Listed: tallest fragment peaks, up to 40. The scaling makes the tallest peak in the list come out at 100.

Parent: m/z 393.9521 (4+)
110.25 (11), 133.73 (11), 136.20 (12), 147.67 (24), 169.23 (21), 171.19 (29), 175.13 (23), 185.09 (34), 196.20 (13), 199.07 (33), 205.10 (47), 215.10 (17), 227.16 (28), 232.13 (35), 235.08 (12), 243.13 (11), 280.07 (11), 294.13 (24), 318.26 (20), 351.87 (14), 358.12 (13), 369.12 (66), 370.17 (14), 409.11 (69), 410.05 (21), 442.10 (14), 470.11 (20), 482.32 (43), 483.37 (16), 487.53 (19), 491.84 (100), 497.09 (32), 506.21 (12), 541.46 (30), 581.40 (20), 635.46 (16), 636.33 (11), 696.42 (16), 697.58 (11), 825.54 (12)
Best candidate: RHDPELEDVLHGR
Estimated confidence: 0.99
PTMs: none; Monoisotopic mass: 1571.7805 Da; Error: -0.7 ppm; Matched intensity: 58%; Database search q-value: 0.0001; Protein match: Phosphoenolpyruvate carboxylase (ppc, A0A1S1P929); Measured neutral mass: 1571.779 Da; Stretches of unproven order: R1-H2
Fragment annotation:
b2(2+)	147.67
y1	175.13
y3(2+)	185.09
b3(2+)	205.10
y2-17	215.10
y2	232.13
b2	294.13
b5(2+)	318.26
y3	369.12
y3 M+1	370.17
b3	409.11
b3 M+1	410.05
y8(2+)	470.11
y4	482.32
y4 M+1	483.37
b8(2+)	497.09
b4	506.21
y5	581.40
y6	696.42
y7	825.54

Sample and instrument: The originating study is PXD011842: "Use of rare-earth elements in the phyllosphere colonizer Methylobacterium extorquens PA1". The sample material stems from Methylorubrum extorquens PA1. Sample conditions: strain: PA1; material: bacterial cells. Digestion was done with trypsin. Acquisition details: instrument Orbitrap Fusion, fragmentation HCD. Expect fragment mass errors of up to 0.5 m/z.